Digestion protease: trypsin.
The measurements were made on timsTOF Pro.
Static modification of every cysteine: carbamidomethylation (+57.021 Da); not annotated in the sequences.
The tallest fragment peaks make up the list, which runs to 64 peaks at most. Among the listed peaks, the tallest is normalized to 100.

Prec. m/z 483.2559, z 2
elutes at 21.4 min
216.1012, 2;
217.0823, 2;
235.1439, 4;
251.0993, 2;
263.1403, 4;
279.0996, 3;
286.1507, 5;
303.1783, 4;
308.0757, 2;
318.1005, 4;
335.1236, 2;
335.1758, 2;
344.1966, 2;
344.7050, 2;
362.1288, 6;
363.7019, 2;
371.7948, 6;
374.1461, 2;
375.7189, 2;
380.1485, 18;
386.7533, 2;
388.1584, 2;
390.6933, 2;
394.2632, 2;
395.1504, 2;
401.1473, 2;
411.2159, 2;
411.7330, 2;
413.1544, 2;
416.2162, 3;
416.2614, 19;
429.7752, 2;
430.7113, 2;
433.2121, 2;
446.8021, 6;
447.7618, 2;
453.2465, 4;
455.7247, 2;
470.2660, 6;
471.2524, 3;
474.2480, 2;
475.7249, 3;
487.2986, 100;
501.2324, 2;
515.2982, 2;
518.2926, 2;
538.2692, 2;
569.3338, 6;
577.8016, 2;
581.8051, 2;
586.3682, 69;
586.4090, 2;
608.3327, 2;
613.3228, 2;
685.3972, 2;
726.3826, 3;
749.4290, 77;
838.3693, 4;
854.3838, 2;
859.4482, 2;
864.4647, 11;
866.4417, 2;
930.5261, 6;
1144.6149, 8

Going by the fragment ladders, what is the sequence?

Precursor m/z 483.2559, charge 2+, neutral mass 964.497 Da.

y ions in order from the C-terminus, measured from water plus a proton (19.018):
y2 303.1783: +284.1605 = a gap that could be Q + R
y3 416.2614: +113.0831 = L/I
y4 487.2986: +71.0372 = A
y5 586.3682: +99.0696 = V
y6 749.4290: +163.0608 = Y
y7 864.4647: +115.0357 = D
Interval from the last y ion to the full peptide (MH+): 101.04 = T

From a start of one proton (1.007), the b ions read from the N-terminal end:
b2 217.0823: +216.0750 = a gap that could be D + T, or E + S
b3 380.1485: +163.0662 = Y

Putting the steps together: TDYVAL(284.1605 Da). This is not a full sequence. Any L could be I.

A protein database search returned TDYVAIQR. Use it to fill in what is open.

QR accounts for the 284.1605 gap (calc. 284.160).
Its calculated mass is 964.498 Da, and the precursor gives 964.497.

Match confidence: near certain, 99%
Peak labels:
| m/z | ion |
|---|---|
| 303.18 | y2 |
| 416.26 | y3 |
| 487.30 | y4 |
| 586.37 | y5 |
| 749.43 | y6 |
| 864.46 | y7 |
| 217.08 | b2 |
| 380.15 | b3 |
| 286.15 | y2-17 |
| 470.27 | y4-17 |
| 569.33 | y5-17 |
| 474.25 | prec-18^2 |
| 235.14 | int. YV-28 |
| 263.14 | int. YV |
| 279.10 | int. DY |